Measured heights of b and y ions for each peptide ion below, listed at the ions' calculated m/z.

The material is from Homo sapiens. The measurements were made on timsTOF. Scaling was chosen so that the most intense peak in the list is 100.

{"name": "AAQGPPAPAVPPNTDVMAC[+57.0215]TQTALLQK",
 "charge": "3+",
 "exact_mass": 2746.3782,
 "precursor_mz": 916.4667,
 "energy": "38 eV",
 "peakList": [[271.140, 27, "b3"], [275.171, 30, "y2"], [388.255, 75, "y3"], [501.340, 73, "y4"], [522.267, 24, "b6"], [593.304, 48, "b7"], [673.424, 25, "y6"], [690.357, 38, "b8"], [761.394, 16, "b9"], [790.395, 35, "y14++"], [801.483, 25, "y7"], [860.462, 100, "b10"], [902.531, 16, "y8"], [944.469, 56, "y17++"], [1062.561, 20, "y9"], [1078.048, 35, "y20++"], [1133.598, 20, "y10"], [1168.611, 58, "b13"], [1210.619, 43, "y23++"], [1264.639, 30, "y11"]]}

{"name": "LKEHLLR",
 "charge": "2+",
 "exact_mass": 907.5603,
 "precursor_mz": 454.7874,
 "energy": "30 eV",
 "peakList": [[288.203, 28, "y2"], [371.229, 32, "b3"], [401.287, 68, "y3"], [508.288, 21, "b4"], [538.346, 76, "y4"], [621.372, 32, "b5"], [667.389, 100, "y5"], [795.484, 33, "y6"]]}

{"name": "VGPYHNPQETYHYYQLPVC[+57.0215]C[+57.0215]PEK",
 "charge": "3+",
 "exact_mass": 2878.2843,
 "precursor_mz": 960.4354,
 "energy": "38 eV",
 "peakList": [[554.272, 43, "b5"], [565.770, 100, "y9++"], [668.315, 34, "b6"], [693.269, 25, "y5"], [712.323, 32, "b12++"], [793.855, 58, "b13++"], [797.363, 22, "y12++"], [889.391, 15, "y7"], [995.958, 35, "b16++"], [1232.047, 47, "y19++"]]}

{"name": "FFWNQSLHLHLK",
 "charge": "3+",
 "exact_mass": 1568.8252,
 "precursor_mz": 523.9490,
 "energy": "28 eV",
 "peakList": [[260.197, 43, "y2"], [295.144, 21, "b2"], [397.256, 34, "y3"], [488.290, 18, "y8++"], [510.340, 32, "y4"], [545.312, 39, "y9++"], [638.352, 43, "y10++"], [647.399, 33, "y5"], [711.886, 100, "y11++"], [760.483, 16, "y6"], [847.515, 50, "y7"], [975.573, 25, "y8"], [1089.616, 38, "y9"]]}

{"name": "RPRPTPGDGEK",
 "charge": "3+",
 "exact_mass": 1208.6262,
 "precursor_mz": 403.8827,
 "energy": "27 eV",
 "peakList": [[276.155, 54, "y2"], [304.685, 57, "b5++"], [333.177, 70, "y3"], [381.722, 65, "b7++"], [439.236, 83, "b8++"], [448.204, 41, "y4"], [467.746, 100, "b9++"], [505.225, 16, "y5"], [527.270, 35, "y10++"], [532.268, 52, "b10++"], [602.278, 25, "y6"], [705.415, 33, "b6"], [1053.532, 66, "y10"]]}

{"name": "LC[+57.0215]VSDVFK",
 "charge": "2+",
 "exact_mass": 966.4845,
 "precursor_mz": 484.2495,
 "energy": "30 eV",
 "peakList": [[274.122, 72, "b2"], [294.181, 59, "y2"], [393.250, 47, "y3"], [508.277, 19, "y4"], [575.249, 36, "b5"], [595.309, 80, "y5"], [694.377, 100, "y6"], [854.408, 47, "y7"]]}

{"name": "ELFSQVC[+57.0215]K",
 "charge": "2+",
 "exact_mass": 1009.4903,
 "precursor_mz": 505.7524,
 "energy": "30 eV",
 "peakList": [[243.134, 53, "b2"], [307.143, 18, "y2"], [406.212, 100, "y3"], [534.270, 53, "y4"], [605.293, 35, "b5"], [621.302, 69, "y5"], [768.371, 64, "y6"], [881.455, 37, "y7"]]}

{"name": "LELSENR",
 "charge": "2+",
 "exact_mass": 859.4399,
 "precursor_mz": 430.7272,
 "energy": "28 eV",
 "peakList": [[243.134, 26, "b2"], [289.162, 42, "y2"], [418.204, 22, "y3"], [505.237, 100, "y4"], [618.321, 88, "y5"], [747.363, 52, "y6"]]}

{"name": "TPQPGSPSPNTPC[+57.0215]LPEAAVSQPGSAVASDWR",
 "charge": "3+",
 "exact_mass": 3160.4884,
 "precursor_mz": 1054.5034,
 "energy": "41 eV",
 "peakList": [[361.198, 62, "y2"], [523.257, 9, "y10++"], [563.257, 37, "y4"], [634.294, 52, "y5"], [665.325, 54, "b7"], [733.363, 73, "y6"], [804.400, 33, "y7"], [864.421, 49, "y17++"], [948.453, 36, "y9"], [963.453, 100, "b10"], [1045.506, 90, "y10"], [1049.505, 61, "y20++"], [1064.501, 56, "b11"], [1173.565, 28, "y11"], [1260.597, 41, "y12"]]}

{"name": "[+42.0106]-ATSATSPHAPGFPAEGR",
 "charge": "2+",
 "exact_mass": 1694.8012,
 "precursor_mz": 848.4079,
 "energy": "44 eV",
 "peakList": [[302.135, 93, "b3"], [373.172, 57, "b4"], [474.219, 71, "b5"], [529.273, 77, "y5"], [561.251, 98, "b6"], [733.363, 9, "y7"], [795.363, 100, "b8"], [830.416, 87, "y8"], [866.400, 68, "b9"], [901.453, 54, "y9"], [1038.512, 67, "y10"], [1135.564, 80, "y11"], [1167.543, 41, "b12"], [1222.596, 62, "y12"], [1323.644, 43, "y13"]]}